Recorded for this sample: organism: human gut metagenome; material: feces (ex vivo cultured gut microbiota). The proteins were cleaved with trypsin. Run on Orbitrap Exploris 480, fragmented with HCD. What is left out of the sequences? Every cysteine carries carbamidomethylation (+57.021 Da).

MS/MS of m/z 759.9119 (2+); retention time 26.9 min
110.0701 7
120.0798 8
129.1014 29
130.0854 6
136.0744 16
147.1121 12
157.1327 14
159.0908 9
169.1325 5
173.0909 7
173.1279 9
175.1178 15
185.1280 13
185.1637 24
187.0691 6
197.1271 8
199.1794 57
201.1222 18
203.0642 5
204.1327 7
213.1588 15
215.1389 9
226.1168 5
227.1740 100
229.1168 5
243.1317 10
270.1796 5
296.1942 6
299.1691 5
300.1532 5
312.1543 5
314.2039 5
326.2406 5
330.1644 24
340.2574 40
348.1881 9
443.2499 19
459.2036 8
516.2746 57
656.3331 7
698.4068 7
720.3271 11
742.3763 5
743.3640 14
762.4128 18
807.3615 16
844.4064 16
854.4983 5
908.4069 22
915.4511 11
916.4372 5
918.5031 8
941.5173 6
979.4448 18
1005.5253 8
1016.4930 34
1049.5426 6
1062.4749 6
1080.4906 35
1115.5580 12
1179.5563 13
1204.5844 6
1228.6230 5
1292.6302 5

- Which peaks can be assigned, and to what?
  - y1-H2O, 129.10
- y1-NH3, 130.09
- y1, 147.11
- int(TA), 173.09
- int(VT-CO), 173.13
- int(LV-CO), 185.16
- a2, 199.18
- int(VT), 201.12
- y2, 204.13
- int(LV), 213.16
- int(PAG), 226.12
- b2, 227.17
- int(LVT-H2O), 296.19
- int(LVT), 314.20
- int(ILV), 326.24
- b3, 340.26
- y4, 348.19
- y6, 516.27
- y8-CH4SO, 656.33
- y8, 720.33
- y9-CH4SO, 743.36
- y9, 807.36
- y10-CH4SO, 844.41
- y10, 908.41
- y11-CH4SO, 915.45
- y11, 979.44
- y12-CH4SO, 1016.49
- y12-H2O, 1062.47
- y12, 1080.49
- y13-CH4SO, 1115.56
- y13, 1179.56

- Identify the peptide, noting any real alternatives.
  LILVTATSGM[+15.9949]PAGSGK
Chance of being right: 99%

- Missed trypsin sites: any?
  No.

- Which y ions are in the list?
  y1, y2, y4, y6, y8, y9, y10, y11, y12 and y13.